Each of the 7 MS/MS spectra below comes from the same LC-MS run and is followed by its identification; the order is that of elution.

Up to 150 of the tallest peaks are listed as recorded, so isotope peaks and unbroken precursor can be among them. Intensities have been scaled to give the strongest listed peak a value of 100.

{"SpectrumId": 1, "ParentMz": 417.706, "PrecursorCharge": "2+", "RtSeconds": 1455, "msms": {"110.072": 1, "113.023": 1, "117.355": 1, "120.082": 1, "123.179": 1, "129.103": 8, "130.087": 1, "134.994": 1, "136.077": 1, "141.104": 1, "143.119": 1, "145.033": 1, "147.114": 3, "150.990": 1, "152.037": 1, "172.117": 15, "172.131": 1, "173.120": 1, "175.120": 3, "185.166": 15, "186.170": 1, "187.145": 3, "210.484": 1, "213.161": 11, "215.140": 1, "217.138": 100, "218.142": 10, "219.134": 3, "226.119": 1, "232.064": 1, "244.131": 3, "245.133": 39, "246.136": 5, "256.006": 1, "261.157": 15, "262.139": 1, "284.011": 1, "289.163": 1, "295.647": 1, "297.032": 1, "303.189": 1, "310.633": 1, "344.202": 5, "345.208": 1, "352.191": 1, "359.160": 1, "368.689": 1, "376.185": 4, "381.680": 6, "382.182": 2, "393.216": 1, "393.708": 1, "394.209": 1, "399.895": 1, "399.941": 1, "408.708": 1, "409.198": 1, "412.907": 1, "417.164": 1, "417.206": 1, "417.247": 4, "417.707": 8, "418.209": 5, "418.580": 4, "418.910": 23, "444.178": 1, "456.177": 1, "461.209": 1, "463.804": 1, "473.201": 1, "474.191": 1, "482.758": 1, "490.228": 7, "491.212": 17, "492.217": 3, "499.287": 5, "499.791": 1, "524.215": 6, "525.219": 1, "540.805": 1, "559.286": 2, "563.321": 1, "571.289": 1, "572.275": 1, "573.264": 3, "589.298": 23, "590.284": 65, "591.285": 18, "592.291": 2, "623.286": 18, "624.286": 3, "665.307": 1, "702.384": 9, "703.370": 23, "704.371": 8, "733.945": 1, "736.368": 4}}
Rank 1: MLVN[Deamidated]DNK
Probability: 98%
Modified residues: deamidation on N4
Molecular formula: C34H59N9O13S
Calculated mass: 833.3953 Da
Interpreted peaks:
y_1-18	129.103
y_1-17	130.087
y_1	147.114
int(LV-28)	185.166
int(LV-28) isotope	186.170
int(LV)	213.161
a_2	217.138
a_2 isotope	218.142
y_2-17	244.131
b_2	245.133
b_2 isotope	246.136
y_2	261.157
y_5^2	295.647
b_3	344.202
b_3 isotope	345.208
y_6^2	352.191
y_3-17	359.160
y_3	376.185
p-17^2	409.198
p^2	417.707
p^2 isotope	418.209
int(VN[Deamidated]DN)	444.178
y_4-18	473.201
y_4-17	474.191
y_4	491.212
y_4 isotope	492.217
y_5-18	572.275
y_5	590.284
y_5 isotope	591.285
y_5 2nd isotope	592.291
y_6	703.370
y_6 isotope	704.371

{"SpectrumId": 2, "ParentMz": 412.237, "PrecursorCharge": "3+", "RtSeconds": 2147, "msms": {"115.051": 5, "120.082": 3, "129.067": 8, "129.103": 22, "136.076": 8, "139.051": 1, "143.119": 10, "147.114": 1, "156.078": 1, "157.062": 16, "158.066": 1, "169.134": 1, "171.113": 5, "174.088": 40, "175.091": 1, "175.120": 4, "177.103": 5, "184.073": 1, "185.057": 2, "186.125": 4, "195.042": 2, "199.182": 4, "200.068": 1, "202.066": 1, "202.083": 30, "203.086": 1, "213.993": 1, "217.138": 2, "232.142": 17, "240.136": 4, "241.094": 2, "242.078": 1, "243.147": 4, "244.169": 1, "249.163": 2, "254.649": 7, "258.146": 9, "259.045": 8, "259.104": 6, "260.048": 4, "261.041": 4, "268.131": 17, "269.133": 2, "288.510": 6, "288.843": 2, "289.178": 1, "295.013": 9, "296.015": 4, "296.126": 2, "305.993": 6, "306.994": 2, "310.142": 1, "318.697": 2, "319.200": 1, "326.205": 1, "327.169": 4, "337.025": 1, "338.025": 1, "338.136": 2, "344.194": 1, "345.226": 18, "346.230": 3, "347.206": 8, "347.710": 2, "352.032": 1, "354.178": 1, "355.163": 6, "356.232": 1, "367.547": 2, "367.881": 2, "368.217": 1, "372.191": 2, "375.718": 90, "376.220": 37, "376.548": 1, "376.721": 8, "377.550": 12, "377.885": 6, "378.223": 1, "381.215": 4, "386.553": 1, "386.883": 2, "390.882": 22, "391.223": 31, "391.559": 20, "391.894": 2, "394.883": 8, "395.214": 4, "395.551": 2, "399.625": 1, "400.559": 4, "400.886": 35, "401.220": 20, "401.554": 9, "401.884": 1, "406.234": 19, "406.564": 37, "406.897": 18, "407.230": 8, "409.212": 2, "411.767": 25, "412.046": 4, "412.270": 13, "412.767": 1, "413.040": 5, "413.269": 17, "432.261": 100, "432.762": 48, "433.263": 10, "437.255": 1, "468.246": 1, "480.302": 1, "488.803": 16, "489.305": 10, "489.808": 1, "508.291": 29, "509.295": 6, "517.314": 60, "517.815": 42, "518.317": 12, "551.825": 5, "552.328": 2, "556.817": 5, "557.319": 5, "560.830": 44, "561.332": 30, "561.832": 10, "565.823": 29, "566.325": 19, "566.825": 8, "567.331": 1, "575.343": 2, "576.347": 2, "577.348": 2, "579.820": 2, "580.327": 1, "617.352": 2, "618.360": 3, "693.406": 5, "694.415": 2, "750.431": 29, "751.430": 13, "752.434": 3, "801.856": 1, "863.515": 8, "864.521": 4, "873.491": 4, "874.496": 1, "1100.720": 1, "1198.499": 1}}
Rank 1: NSGIIGGKYLGR
Probability: 99%
Modified residues: none
Molecular formula: C54H91N17O16
Calculated mass: 1233.6830 Da
Interpreted peaks:
int(GG)	115.051
imm. Y	136.076
int(GI-28)	143.119
int(GI)	171.113
a_2	174.088
a_2 isotope	175.091
y_1	175.120
b_2-18	184.073
b_2-17	185.057
int(GK)	186.125
b_2	202.083
b_2 isotope	203.086
y_2	232.142
int(SGI-18)	240.136
b_3-18	241.094
b_3-17	242.078
int(GGK)	243.147
y_4^2	254.649
int(SGI)	258.146
b_3	259.104
y_5^2	318.697
y_5^2 isotope	319.200
y_9^3	326.205
a_4	344.194
y_3	345.226
y_3 isotope	346.230
y_6^2	347.206
y_6^2 isotope	347.710
b_4-18	354.178
b_4-17	355.163
int(IGGK)	356.232
b_4	372.191
y_7^2	375.718
y_7^2 isotope	376.220
y_7^2 2nd isotope	376.721
p-18^3	406.234
p-17^3	406.564
p-17^3 isotope	406.897
p-17^3 2nd isotope	407.230
y_8^2	432.261
y_8^2 isotope	432.762
y_8^2 2nd isotope	433.263
b_5-17	468.246
y_9^2	488.803
y_9^2 isotope	489.305
y_9^2 2nd isotope	489.808
y_4	508.291
y_4 isotope	509.295
y_10^2	517.314
y_10^2 isotope	517.815
y_10^2 2nd isotope	518.317
y_11-18^2	551.825
y_11-18^2 isotope	552.328
y_11^2	560.830
y_11^2 isotope	561.332
y_11^2 2nd isotope	561.832
y_6	693.406
y_6 isotope	694.415
y_7	750.431
y_7 isotope	751.430
y_7 2nd isotope	752.434
y_8	863.515
y_8 isotope	864.521

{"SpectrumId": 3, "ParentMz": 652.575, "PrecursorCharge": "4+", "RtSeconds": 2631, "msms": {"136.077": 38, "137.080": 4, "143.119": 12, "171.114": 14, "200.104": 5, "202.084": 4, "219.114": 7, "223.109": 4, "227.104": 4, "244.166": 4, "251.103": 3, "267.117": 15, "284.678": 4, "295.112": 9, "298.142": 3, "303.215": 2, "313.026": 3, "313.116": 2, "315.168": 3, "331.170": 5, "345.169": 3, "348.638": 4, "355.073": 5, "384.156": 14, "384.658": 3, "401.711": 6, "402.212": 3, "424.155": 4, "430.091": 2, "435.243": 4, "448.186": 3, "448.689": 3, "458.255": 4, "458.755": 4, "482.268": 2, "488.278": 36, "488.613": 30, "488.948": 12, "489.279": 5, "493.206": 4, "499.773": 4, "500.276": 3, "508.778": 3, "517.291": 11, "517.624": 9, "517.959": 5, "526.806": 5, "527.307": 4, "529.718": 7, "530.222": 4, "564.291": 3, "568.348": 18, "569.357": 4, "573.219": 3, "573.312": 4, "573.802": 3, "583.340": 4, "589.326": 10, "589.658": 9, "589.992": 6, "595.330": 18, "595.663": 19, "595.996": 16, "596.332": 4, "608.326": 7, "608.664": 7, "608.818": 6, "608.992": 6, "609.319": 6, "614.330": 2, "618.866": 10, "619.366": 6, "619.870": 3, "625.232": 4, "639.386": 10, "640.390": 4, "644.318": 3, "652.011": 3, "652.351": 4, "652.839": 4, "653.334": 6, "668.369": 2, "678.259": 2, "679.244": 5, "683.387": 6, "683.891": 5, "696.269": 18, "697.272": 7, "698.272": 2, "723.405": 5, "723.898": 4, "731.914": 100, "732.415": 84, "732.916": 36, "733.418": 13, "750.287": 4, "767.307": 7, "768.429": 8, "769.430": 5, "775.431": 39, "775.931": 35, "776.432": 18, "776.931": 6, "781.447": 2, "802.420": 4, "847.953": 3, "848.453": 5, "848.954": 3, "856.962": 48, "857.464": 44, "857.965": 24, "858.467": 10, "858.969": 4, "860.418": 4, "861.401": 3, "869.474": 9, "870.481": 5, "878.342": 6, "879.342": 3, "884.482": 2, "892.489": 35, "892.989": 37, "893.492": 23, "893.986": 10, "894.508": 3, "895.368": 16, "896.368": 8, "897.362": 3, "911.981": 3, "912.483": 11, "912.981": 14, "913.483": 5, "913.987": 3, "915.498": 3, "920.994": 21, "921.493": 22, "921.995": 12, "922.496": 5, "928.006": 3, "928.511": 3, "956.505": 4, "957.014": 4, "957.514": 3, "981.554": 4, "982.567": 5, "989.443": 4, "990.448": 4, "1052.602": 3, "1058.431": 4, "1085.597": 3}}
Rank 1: YMESNAAQYSPEALASIQNHVRK
Probability: 99%
Modified residues: none
Molecular formula: C112H175N33O37S
Calculated mass: 2606.2547 Da
Interpreted peaks:
imm. Y	136.077
imm. Y isotope	137.080
int(AQ)	200.104
int(SN)	202.084
int(YS-28)	223.109
int(PE)	227.104
int(YS)	251.103
a_2	267.117
b_2	295.112
int(PEA)	298.142
y_2	303.215
b_3	424.155
y_13^3	488.278
y_13^3 isotope	488.613
y_13^3 2nd isotope	488.948
y_13^3 3rd isotope	489.279
y_14^3	517.291
y_14^3 isotope	517.624
y_14^3 2nd isotope	517.959
y_9^2	526.806
y_9^2 isotope	527.307
y_16^3	614.330
y_11^2	618.866
y_11^2 isotope	619.366
y_11^2 2nd isotope	619.870
b_5	625.232
b_6-18	678.259
b_6-17	679.244
y_12^2	683.387
y_12^2 isotope	683.891
b_6	696.269
b_6 isotope	697.272
b_6 2nd isotope	698.272
y_13-17^2	723.405
y_13^2	731.914
y_13^2 isotope	732.415
y_13^2 2nd isotope	732.916
y_13^2 3rd isotope	733.418
b_7-17	750.287
b_7	767.307
y_14^2	775.431
y_14^2 isotope	775.931
y_14^2 2nd isotope	776.432
y_14^2 3rd isotope	776.931
y_6	781.447
y_15-18^2	847.953
y_15-17^2	848.453
y_15-17^2 isotope	848.954
y_15^2	856.962
y_15^2 isotope	857.464
y_15^2 2nd isotope	857.965
y_15^2 3rd isotope	858.467
b_8-17	878.342
b_8-17 isotope	879.342
b_8	895.368
b_8 isotope	896.368
y_16-18^2	911.981
y_16-17^2	912.483
y_16-17^2 isotope	912.981
y_16-17^2 2nd isotope	913.483
y_16-17^2 3rd isotope	913.987
y_16^2	920.994
y_16^2 isotope	921.493
y_16^2 2nd isotope	921.995
y_16^2 3rd isotope	922.496
y_17^2	956.505
y_17^2 isotope	957.014
y_17^2 2nd isotope	957.514
y_9	1052.602
b_9	1058.431

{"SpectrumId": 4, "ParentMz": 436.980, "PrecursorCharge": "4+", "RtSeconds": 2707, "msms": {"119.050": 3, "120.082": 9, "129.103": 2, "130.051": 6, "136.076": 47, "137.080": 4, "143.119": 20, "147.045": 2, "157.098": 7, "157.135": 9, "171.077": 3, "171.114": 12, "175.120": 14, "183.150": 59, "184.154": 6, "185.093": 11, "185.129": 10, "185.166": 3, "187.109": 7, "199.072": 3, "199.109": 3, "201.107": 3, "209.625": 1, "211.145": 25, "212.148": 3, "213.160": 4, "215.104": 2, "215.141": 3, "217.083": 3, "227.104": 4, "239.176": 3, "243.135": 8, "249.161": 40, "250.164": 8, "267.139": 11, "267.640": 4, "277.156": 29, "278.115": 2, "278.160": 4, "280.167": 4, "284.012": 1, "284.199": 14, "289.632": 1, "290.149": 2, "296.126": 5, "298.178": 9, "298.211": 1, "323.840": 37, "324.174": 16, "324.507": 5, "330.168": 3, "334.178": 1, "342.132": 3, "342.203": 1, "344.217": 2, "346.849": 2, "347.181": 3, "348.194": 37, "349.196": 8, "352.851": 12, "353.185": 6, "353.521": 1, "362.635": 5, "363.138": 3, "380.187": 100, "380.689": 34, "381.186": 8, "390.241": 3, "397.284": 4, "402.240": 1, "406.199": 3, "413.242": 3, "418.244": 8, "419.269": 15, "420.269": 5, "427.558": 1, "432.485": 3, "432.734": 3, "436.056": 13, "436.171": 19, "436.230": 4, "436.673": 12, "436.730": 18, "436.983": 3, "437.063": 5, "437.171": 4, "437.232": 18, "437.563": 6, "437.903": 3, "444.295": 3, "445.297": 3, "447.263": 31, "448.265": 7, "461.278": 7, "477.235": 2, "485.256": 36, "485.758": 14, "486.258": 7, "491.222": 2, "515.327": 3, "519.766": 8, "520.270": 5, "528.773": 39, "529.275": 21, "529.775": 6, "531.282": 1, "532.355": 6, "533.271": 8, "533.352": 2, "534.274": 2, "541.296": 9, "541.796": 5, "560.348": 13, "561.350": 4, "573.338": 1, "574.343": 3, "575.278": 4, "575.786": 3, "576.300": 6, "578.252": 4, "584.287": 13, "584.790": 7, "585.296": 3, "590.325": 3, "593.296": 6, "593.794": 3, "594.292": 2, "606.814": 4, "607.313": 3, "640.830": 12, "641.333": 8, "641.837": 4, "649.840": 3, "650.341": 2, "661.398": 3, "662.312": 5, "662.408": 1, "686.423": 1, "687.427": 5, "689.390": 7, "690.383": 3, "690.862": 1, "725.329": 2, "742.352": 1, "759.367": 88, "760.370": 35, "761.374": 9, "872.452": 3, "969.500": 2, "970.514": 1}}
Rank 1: YLAVLESPIPEDKDR
Probability: 90%
Modified residues: none
Molecular formula: C78H125N19O26
Calculated mass: 1743.9043 Da
Interpreted peaks:
imm. Y	136.076
imm. Y isotope	137.080
int(AV-28)	143.119
int(SP-28)	157.098
int(LA-28)	157.135
int(AV)	171.114
y_1	175.120
int(PI-28)	183.150
int(PI-28) isotope	184.154
int(SP)	185.093
int(LA)	185.129
int(VL-28)	185.166
int(ES-18)	199.072
int(PE-28)	199.109
y_3^2	209.625
int(PI)	211.145
int(PI) isotope	212.148
int(VL)	213.160
int(LE-28)	215.141
int(ES)	217.083
int(PE)	227.104
int(LE)	243.135
a_2	249.161
a_2 isotope	250.164
y_4^2	267.139
y_4^2 isotope	267.640
b_2	277.156
b_2 isotope	278.160
int(SPI-18)	280.167
int(LAV)	284.199
y_2	290.149
int(SPI)	298.178
y_8^3	323.840
y_8^3 isotope	324.174
y_8^3 2nd isotope	324.507
int(LES)	330.168
int(PED)	342.132
int(VLE)	342.203
b_3	348.194
b_3 isotope	349.196
y_9^3	352.851
y_9^3 isotope	353.185
y_9^3 2nd isotope	353.521
y_6^2	380.187
y_6^2 isotope	380.689
int(LAVL)	397.284
int(AVLE)	413.242
y_3	418.244
a_4	419.269
a_4 isotope	420.269
p-18^4	432.485
p-18^4 isotope	432.734
p^4	436.983
b_4	447.263
b_4 isotope	448.265
y_8^2	485.256
y_8^2 isotope	485.758
y_8^2 2nd isotope	486.258
y_9-18^2	519.766
y_9-18^2 isotope	520.270
y_9^2	528.773
y_9^2 isotope	529.275
y_9^2 2nd isotope	529.775
a_5	532.355
y_4	533.271
y_4 isotope	534.274
b_5	560.348
b_5 isotope	561.350
y_10-18^2	584.287
y_10-18^2 isotope	584.790
y_10-18^2 2nd isotope	585.296
y_10^2	593.296
y_10^2 isotope	593.794
y_10^2 2nd isotope	594.292
y_11-18^2	640.830
y_11-18^2 isotope	641.333
y_11-18^2 2nd isotope	641.837
y_11^2	649.840
y_11^2 isotope	650.341
a_6	661.398
y_5	662.312
b_6	689.390
y_12-17^2	690.862
y_6	759.367
y_6 isotope	760.370
y_6 2nd isotope	761.374
y_7	872.452
y_8	969.500

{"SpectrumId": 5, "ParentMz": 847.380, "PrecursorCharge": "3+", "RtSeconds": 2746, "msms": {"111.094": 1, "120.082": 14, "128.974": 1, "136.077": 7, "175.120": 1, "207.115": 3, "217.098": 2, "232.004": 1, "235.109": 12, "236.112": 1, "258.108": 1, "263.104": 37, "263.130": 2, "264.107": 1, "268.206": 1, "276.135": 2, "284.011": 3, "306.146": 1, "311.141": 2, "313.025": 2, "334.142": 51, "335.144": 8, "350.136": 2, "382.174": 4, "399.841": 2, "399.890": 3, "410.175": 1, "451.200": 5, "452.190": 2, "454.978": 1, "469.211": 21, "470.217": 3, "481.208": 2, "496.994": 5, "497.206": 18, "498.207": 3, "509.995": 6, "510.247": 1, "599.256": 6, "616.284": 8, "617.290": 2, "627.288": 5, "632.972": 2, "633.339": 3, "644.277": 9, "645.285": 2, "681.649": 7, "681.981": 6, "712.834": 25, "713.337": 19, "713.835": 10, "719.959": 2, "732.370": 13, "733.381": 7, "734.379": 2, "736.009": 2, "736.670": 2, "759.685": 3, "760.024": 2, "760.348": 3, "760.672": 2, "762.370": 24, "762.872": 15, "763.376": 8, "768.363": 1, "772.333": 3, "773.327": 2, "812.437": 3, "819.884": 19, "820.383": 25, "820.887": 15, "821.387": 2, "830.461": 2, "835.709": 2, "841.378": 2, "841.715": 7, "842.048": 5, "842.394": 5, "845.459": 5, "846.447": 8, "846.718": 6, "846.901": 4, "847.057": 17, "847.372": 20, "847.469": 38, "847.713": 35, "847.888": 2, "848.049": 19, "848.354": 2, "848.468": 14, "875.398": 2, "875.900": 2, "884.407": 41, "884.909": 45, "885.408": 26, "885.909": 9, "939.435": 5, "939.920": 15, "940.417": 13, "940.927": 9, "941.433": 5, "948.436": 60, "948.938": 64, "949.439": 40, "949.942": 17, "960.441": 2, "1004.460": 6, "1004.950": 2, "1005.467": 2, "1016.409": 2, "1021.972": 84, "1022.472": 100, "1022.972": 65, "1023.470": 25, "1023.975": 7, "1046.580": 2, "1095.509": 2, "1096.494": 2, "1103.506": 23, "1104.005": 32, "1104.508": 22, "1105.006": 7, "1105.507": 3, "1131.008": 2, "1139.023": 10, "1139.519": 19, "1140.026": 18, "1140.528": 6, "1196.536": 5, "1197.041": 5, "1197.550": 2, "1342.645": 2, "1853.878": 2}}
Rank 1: FDAYFQEDVPM[Oxidation]STEEQYRIR
Probability: 90%
Modified residues: oxidation on M11
Molecular formula: C112H162N28O38S
Calculated mass: 2539.1326 Da
Interpreted peaks:
imm. F	120.082
imm. Y	136.077
y_1	175.120
a_2	235.109
a_2 isotope	236.112
b_2	263.104
b_2 isotope	264.107
a_3	306.146
b_3	334.142
b_3 isotope	335.144
int(DAY)	350.136
a_4	469.211
a_4 isotope	470.217
b_4	497.206
b_4 isotope	498.207
a_5	616.284
a_5 isotope	617.290
b_5	644.277
b_5 isotope	645.285
y_18^3	760.024
b_6	772.333
p-18^3	841.378
p-17^3	841.715
p-17^3 isotope	842.048
b_8	1016.409
y_17-17^2	1095.509
y_18-17^2	1131.008

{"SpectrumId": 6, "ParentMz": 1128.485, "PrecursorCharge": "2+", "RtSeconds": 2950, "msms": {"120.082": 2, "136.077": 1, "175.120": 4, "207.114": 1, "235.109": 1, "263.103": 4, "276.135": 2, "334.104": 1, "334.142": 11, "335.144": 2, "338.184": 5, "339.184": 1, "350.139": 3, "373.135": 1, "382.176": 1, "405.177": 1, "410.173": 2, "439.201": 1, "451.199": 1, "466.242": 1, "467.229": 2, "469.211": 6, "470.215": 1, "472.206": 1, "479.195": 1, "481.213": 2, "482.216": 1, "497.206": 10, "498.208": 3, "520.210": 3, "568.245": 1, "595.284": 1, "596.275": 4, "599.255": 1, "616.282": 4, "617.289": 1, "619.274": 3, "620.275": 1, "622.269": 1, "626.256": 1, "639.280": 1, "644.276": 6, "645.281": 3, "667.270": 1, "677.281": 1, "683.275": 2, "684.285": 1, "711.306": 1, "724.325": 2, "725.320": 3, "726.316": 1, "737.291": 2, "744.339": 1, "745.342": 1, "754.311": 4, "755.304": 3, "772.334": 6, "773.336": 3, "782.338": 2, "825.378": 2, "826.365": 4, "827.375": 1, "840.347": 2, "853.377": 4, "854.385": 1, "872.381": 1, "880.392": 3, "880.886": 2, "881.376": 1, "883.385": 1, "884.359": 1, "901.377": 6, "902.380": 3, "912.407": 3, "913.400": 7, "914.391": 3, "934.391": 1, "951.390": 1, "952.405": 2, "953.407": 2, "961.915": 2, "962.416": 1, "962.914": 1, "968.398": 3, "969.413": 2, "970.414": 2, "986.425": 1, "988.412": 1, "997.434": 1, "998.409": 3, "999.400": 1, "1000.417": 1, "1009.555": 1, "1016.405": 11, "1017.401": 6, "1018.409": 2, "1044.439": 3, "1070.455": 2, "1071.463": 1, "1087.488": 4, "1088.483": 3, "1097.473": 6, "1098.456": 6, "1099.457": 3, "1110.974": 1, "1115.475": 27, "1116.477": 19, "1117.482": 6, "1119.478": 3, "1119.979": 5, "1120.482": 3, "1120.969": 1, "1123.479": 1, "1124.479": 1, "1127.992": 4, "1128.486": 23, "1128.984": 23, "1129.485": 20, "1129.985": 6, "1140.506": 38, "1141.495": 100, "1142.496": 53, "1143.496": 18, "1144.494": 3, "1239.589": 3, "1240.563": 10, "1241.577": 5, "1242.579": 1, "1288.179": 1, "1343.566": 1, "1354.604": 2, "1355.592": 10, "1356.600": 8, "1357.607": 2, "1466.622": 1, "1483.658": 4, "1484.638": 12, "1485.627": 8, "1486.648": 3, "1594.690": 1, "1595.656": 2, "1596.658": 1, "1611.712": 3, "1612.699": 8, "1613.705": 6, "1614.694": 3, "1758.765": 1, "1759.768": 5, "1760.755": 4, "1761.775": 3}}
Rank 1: FDAYFQEDVPMSTEEQ[Deamidated]YR
Probability: 99%
Modified residues: deamidation on Q16
Molecular formula: C100H138N22O36S
Calculated mass: 2254.9365 Da
Interpreted peaks:
imm. F	120.082
imm. Y	136.077
y_1	175.120
a_2	235.109
b_2	263.103
int(FQ)	276.135
b_3	334.142
b_3 isotope	335.144
y_2	338.184
y_2 isotope	339.184
int(DAY)	350.139
int(FQE)	405.177
int(YFQ)	439.201
y_3	467.229
a_4	469.211
a_4 isotope	470.215
int(QEDV)	472.206
b_4-18	479.195
b_4	497.206
b_4 isotope	498.208
int(FQED)	520.210
int(YFQE)	568.245
y_4	596.275
a_5	616.282
a_5 isotope	617.289
b_5-18	626.256
b_5	644.276
b_5 isotope	645.281
y_5	725.320
a_6	744.339
b_6-17	755.304
b_6	772.334
b_6 isotope	773.336
y_6	826.365
y_6 isotope	827.375
y_14^2	880.392
y_14^2 isotope	880.886
b_7-18	883.385
b_7-17	884.359
b_7	901.377
b_7 isotope	902.380
y_7	913.400
y_15-17^2	953.407
y_15^2	961.915
y_15^2 isotope	962.416
y_15^2 2nd isotope	962.914
a_8	988.412
y_16^2	997.434
b_8-18	998.409
b_8	1016.405
b_8 isotope	1017.401
b_8 2nd isotope	1018.409
y_8	1044.439
a_9	1087.488
a_9 isotope	1088.483
b_9-18	1097.473
b_9-17	1098.456
b_9-17 isotope	1099.457
b_9	1115.475
b_9 isotope	1116.477
b_9 2nd isotope	1117.482
p-18^2	1119.478
p-17^2	1119.979
p-17^2 isotope	1120.482
y_9-18	1123.479
y_9-18 isotope	1124.479
p^2	1128.486
p^2 isotope	1128.984
p^2 2nd isotope	1129.485
p^2 3rd isotope	1129.985
y_9	1141.495
y_9 isotope	1142.496
y_9 2nd isotope	1143.496
y_9 3rd isotope	1144.494
y_10	1240.563
y_10 isotope	1241.577
y_10 2nd isotope	1242.579
b_11	1343.566
y_11	1355.592
y_11 isotope	1356.600
y_11 2nd isotope	1357.607
y_12-18	1466.622
y_12	1484.638
y_13-18	1594.690
y_13-17	1595.656
y_13-17 isotope	1596.658
y_13	1612.699
y_13 isotope	1613.705
y_13 2nd isotope	1614.694
y_14	1759.768

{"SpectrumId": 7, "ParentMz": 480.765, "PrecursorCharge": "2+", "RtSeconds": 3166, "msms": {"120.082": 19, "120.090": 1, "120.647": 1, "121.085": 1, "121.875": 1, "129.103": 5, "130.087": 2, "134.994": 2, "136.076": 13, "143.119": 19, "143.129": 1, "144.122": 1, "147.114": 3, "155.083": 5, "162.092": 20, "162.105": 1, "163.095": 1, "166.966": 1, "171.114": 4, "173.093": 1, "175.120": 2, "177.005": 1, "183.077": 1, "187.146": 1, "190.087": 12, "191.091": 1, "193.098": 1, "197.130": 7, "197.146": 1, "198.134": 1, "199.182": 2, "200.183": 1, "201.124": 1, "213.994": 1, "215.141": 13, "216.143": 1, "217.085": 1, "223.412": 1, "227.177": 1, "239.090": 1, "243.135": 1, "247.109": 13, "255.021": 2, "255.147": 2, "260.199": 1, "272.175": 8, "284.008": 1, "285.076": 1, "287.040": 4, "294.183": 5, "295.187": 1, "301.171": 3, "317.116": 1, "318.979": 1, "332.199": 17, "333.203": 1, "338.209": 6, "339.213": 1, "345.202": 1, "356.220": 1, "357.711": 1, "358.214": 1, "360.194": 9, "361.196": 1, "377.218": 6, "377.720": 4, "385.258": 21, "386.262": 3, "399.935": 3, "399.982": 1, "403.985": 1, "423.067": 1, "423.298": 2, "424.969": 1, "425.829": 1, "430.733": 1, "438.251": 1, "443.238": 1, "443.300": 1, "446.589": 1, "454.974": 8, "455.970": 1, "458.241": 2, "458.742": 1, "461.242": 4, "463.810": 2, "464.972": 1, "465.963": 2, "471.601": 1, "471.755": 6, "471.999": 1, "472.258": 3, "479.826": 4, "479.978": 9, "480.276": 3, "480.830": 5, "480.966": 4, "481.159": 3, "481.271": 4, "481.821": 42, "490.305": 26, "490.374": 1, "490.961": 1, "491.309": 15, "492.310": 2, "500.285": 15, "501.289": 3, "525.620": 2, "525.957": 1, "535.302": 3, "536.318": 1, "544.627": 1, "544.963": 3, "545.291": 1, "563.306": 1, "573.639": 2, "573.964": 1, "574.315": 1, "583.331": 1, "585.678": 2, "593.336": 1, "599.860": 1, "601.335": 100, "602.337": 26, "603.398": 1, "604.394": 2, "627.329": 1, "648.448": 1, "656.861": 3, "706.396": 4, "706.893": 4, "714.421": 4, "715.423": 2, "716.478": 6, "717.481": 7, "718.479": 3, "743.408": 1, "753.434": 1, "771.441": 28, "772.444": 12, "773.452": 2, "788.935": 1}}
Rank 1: [Acetyl]-FGITDLPR
Probability: 99%
Modified residues: acetylation on the N-terminus
Molecular formula: C44H69N11O13
Calculated mass: 959.5076 Da
Interpreted peaks:
imm. F	120.082
imm. F isotope	121.085
int(GI-28)	143.119
int(GI-28) isotope	144.122
a_1	162.092
a_1 isotope	163.095
int(GI)	171.114
y_1	175.120
int(IT-28)	187.146
b_1	190.087
b_1 isotope	191.091
int(IT-18)	197.130
int(IT-18) isotope	198.134
int(IT)	215.141
int(IT) isotope	216.143
int(TD)	217.085
b_2	247.109
y_2-17	255.147
y_2	272.175
y_5^2	301.171
a_3	332.199
a_3 isotope	333.203
y_6^2	357.711
b_3	360.194
b_3 isotope	361.196
y_7-18^2	377.218
y_7-18^2 isotope	377.720
y_3	385.258
y_3 isotope	386.262
b_4	461.242
p-18^2	471.755
p-18^2 isotope	472.258
y_4	500.285
y_4 isotope	501.289
y_5	601.335
y_5 isotope	602.337
y_6	714.421
y_6 isotope	715.423
y_7-18	753.434
y_7	771.441
y_7 isotope	772.444
y_7 2nd isotope	773.452

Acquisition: The sample was prepared from Homo sapiens. Proteolysis was carried out with trypsin. Precursors were fragmented using HCD.